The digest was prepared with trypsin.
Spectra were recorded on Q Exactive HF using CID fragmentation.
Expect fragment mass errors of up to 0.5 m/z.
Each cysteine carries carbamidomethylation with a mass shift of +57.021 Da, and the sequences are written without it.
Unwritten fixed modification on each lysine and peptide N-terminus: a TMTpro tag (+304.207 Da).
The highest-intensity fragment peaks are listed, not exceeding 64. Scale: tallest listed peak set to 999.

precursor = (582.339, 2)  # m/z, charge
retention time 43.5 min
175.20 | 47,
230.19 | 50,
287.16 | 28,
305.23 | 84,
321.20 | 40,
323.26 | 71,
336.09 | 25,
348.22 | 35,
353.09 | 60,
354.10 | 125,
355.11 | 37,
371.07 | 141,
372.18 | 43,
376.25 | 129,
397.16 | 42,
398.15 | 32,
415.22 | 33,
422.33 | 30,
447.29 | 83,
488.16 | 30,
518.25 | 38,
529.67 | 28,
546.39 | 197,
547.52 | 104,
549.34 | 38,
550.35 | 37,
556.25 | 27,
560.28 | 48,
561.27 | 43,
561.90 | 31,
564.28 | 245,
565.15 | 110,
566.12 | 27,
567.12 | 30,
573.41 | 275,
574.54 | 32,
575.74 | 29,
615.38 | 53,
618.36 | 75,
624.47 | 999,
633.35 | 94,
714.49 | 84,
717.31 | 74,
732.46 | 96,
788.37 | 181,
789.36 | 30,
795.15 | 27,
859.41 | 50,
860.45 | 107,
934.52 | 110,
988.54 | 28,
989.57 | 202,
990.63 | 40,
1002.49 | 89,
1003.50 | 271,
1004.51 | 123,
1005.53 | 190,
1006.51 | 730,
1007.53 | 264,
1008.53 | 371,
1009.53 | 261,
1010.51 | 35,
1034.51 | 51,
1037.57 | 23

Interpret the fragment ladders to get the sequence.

The precursor is at m/z 582.339, its charge is 2+, and its neutral mass is 1162.663 Da.

y series, read from the C-terminus, starting from water plus a proton (19.018):
y1 175.20: +156.18 = R
y? 618.36: +443.16 = a gap that this step does not resolve
y? 717.31: +98.95 = V
y? 788.37: +71.06 = A
The last y ion falls 375.30 short of MH+, which corresponds to A with the terminal +304.21

Stepping through the b ions from the N-terminus, beginning from a proton (1.007):
b1 376.25: +375.24 = A with the terminal +304.21
b2 447.29: +71.04 = A
b3 546.39: +99.10 = V
b4 633.35: +86.96 = S
b5 732.46: +99.11 = V
b6 860.45: +127.99 = Q
b7 989.57: +129.12 = E
Step from the last b ion to MH+ less water: 156.09 = R

Matched peptide: AAVSVQER. Calculated mass: 1162.663 Da.

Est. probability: 99%
Peak annotations: 175.20 is y1; 287.16 is y2-NH3; 348.22 is a1; 376.25 is b1; 415.22 is y3-NH3; 447.29 is b2; 546.39 is b3; 573.41 is p-H2O(2+); 615.38 is b4-H2O; 618.36 is y5; 633.35 is b4; 714.49 is b5-H2O; 717.31 is y6; 732.46 is b5; 788.37 is y7; 789.36 is y7+i; 860.45 is b6; 989.57 is b7; 990.63 is b7+i